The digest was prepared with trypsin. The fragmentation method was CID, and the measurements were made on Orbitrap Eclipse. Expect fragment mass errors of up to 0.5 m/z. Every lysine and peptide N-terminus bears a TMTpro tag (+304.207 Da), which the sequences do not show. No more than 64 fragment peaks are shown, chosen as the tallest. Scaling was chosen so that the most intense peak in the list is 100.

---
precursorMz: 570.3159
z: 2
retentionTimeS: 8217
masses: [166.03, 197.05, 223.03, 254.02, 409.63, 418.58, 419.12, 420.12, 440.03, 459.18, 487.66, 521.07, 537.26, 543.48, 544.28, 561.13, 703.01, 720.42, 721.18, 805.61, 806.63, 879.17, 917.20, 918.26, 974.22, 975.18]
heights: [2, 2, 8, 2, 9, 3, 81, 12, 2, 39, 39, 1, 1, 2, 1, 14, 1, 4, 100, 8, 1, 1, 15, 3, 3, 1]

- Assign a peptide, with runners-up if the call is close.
  SESLPVGF [98%]

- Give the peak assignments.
  223.03 -> y2, 419.12 -> y4, 521.07 -> b2, 721.18 -> b4, 917.20 -> b6, 974.22 -> b7, 561.13 -> prec-H2O++, 420.12 -> y4 isotope, 918.26 -> b6 isotope, 975.18 -> b7 isotope

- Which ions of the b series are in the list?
  b2, b4, b6 and b7.

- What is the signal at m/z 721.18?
  mz=721.18; ion=b4; description=the first 4 residues (SESL), charge 1+

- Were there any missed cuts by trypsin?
  No, none.

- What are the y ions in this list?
  y2 and y4.